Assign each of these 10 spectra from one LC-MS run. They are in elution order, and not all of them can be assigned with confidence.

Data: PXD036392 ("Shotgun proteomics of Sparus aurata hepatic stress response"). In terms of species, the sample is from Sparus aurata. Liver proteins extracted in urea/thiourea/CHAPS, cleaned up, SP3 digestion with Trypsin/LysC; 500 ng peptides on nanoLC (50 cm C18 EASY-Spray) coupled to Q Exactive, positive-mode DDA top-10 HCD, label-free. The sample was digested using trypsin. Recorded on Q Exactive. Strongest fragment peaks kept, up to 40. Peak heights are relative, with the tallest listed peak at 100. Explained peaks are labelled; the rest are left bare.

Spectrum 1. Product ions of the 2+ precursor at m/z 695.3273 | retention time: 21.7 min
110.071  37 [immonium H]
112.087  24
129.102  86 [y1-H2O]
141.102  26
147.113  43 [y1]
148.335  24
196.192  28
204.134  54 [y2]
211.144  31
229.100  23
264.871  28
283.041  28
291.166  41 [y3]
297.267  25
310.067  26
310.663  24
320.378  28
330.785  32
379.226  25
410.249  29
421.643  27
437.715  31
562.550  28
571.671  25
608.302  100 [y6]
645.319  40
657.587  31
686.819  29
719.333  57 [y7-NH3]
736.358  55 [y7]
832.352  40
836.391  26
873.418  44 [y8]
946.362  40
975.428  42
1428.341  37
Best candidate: N[Deamidated]GSGSLHQGPYSGK
ID confidence: 0.80
Lower-ranked matches: NGSGSLHQGPYSGK at M+1 (0.05)
A deamidated peptide is hard to tell from a heavier isotope of the unmodified one.
Protein match: Peroxisomal multifunctional enzyme type 2 (HSD17B4, A0A671UV56)

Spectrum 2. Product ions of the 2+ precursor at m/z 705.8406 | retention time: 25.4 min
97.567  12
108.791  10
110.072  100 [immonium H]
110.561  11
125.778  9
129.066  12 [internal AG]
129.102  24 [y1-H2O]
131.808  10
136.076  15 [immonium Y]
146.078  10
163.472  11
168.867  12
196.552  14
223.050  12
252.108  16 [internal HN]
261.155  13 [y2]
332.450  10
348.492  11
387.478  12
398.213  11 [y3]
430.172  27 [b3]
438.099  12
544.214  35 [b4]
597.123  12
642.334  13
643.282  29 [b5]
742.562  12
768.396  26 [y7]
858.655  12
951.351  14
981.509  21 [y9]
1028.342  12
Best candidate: [Formyl]-TYHNVIAGEHNK
ID confidence: 0.40

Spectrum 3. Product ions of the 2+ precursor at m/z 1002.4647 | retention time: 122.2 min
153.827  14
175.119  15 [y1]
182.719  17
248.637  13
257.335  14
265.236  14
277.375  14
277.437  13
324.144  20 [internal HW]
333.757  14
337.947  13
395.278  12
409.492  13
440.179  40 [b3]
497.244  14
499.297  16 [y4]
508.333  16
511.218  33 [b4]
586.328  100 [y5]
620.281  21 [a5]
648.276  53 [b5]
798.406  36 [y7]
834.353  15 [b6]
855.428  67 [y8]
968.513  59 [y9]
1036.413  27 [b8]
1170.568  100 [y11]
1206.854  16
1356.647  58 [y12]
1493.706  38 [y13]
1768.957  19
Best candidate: [Formyl]-TYFAHWSDLGPDSPQVR
ID confidence: 0.90
Elemental formula: C91H126N24O28
Share of listed intensity explained: 76%
Protein match: Alpha-2 globin (Q19LH2)

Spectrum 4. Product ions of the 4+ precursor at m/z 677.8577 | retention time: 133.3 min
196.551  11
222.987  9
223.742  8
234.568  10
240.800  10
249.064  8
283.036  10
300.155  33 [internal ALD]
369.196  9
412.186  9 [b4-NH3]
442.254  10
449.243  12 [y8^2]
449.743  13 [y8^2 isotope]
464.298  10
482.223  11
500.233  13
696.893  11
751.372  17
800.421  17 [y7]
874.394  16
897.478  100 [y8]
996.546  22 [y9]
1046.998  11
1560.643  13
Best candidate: KEGNANGTTLLEALDAIVPPSRPTDK at M+1
ID confidence: 0.35

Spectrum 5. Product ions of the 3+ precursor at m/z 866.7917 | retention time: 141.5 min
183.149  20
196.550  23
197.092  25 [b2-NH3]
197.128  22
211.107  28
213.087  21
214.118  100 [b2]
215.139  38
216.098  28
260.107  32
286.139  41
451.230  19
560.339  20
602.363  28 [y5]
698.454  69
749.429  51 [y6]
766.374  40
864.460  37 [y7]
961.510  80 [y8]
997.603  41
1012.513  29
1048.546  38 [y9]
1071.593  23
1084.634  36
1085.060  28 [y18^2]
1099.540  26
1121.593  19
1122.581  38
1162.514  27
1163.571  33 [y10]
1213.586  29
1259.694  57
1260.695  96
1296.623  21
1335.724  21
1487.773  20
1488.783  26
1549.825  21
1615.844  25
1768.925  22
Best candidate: VNLTPVRPFFYVDSPDFTVNIR at M+2
ID confidence: 0.90
Elemental formula: C122H182N30O33
Share of listed intensity explained: 30%
Protein match: NTR domain-containing protein (LOC115582863, A0A671Y7M8)

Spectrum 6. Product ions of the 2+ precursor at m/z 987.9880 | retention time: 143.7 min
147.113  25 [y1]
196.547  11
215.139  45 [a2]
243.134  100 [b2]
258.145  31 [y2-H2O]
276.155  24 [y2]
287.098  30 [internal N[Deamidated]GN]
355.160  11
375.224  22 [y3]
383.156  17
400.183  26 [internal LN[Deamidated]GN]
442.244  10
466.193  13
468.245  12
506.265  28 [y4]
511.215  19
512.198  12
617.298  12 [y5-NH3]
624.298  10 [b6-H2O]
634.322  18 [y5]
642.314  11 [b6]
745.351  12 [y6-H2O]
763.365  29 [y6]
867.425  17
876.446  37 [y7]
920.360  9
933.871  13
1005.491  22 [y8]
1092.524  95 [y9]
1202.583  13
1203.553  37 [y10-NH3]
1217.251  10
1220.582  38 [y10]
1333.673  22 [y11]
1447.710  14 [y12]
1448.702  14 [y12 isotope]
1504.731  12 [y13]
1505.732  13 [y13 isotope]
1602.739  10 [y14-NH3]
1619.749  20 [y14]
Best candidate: LELN[Deamidated]GNLQSELEQMVEK
ID confidence: 0.90
Lower-ranked matches: LELNGN[Deamidated]LQSELEQMVEK (0.05)
Localization is not certain.
Elemental formula: C83H139N21O32S
Share of listed intensity explained: 82%
Protein match: Fatty acid synthase (FASN, A0A671VFH0)

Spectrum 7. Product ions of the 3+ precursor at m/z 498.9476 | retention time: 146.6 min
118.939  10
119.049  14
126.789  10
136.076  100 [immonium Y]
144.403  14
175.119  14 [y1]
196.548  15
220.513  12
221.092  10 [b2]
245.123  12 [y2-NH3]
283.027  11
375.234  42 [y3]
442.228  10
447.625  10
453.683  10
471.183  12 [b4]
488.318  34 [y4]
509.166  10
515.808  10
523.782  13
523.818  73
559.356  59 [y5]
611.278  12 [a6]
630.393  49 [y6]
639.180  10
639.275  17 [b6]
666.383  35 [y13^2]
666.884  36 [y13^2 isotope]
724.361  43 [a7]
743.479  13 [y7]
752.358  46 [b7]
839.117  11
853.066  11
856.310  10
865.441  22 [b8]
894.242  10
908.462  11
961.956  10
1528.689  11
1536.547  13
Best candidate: YGIDPAIIAAIISR with a sodium ion in place of a proton (+21.982 Da) (unlocalised)
ID confidence: 0.90

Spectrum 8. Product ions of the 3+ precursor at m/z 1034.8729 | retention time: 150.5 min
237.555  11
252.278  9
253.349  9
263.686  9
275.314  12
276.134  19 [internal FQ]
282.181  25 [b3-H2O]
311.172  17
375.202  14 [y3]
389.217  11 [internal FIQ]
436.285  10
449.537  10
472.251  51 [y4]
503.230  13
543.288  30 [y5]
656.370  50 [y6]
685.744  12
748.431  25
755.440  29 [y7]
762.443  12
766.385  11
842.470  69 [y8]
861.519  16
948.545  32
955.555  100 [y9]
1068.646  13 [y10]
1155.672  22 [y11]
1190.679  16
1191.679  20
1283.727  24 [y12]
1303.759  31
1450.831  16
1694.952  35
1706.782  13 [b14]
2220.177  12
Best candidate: VTVFQQNQHYAENFIQSIISVIAPAER
ID confidence: 0.40

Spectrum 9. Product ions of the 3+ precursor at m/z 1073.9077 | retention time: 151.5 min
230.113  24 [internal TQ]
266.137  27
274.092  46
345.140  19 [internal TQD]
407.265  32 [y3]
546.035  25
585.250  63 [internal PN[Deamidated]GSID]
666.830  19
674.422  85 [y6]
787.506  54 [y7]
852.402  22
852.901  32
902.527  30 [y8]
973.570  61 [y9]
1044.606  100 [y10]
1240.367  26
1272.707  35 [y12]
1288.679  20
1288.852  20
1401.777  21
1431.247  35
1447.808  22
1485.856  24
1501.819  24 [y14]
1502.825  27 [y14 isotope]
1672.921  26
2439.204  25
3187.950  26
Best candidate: IVFPN[Deamidated]GSIDPWHALGITQDIAADLPAVFIK
ID confidence: 0.70
Lower-ranked matches: IVFPNGSIDPWHALGITQ[Deamidated]DIAADLPAVFIK (0.20)
Localization is not certain.
Protein match: Serine protease 59, putative (prss59, A0A671XAI2)

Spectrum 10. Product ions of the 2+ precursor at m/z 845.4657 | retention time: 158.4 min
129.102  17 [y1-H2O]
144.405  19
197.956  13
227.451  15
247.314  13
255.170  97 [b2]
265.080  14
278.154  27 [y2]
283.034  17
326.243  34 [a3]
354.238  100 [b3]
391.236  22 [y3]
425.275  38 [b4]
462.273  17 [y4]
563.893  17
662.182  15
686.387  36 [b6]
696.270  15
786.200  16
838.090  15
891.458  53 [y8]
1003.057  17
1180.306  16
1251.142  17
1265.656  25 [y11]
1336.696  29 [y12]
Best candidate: [Formyl]-ILVANFLAQTEALMK
ID confidence: 0.90
Elemental formula: C77H128N18O22S
Share of listed intensity explained: 69%
Protein match: Glucose-6-phosphate isomerase (GPI, A0A671TJT3)